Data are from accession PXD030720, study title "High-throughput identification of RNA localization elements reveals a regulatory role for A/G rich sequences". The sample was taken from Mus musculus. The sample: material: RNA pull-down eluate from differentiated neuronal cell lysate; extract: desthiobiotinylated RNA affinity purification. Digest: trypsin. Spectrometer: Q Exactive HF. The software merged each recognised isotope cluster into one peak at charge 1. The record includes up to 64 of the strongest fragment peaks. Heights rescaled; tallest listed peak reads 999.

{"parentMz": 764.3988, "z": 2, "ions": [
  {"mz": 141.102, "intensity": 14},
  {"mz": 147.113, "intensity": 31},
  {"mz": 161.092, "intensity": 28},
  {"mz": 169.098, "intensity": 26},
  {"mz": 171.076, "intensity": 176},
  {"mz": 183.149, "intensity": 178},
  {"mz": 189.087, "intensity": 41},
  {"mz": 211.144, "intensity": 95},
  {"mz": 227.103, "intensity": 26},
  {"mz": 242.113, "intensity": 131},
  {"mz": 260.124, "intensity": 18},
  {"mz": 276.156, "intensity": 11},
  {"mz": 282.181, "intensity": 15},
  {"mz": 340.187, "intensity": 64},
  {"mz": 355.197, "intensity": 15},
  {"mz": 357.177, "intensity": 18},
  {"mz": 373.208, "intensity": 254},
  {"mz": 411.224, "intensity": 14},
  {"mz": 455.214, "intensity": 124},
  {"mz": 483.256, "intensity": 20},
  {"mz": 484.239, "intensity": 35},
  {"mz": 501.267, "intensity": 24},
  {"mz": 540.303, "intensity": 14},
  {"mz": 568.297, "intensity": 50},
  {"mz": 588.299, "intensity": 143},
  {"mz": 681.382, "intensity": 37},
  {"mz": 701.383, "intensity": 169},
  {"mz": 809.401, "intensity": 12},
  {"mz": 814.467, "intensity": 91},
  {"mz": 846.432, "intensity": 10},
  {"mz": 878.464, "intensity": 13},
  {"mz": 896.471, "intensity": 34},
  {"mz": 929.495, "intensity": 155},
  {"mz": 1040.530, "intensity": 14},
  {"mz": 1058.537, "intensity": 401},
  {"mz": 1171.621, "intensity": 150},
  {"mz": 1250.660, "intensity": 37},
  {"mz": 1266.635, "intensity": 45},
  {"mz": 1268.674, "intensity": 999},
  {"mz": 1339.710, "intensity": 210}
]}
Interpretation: TSAPIEDILSQPEK
Conf.: near certain, 99%
Error: +0.2 ppm | Backbone bonds with an ion: 12 of 13 | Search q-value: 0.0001 | Protein: NACHT, LRR and PYD domains-containing protein 4C (Nlrp4c, Q3TKR3) | Protein's organism: Mus musculus | Neutral mass: 1526.783 Da
Ion assignments: y11 1268.674, y9 1058.537, y3 373.208, y12 1339.710, internal PI-CO 183.149, b2-H2O 171.076, y6 701.383, y8 929.495, y10 1171.621, y5 588.299, b3-H2O 242.113, internal PIED 455.214, internal PI 211.144, y7 814.467, internal PIE 340.187, internal PIEDI 568.297, b2 189.087, internal PIEDIL 681.382, y11-H2O 1250.660, y4-NH3 484.239, y1 147.113, a2 161.092, internal PE 227.103, internal AP 169.098, y4 501.267, y4-H2O 483.256, b4 357.177, b3 260.124, y3-H2O 355.197, internal API 282.181, internal AP-CO 141.102, y9-H2O 1040.530, internal APIE 411.224, b8-H2O 809.401, y2 276.156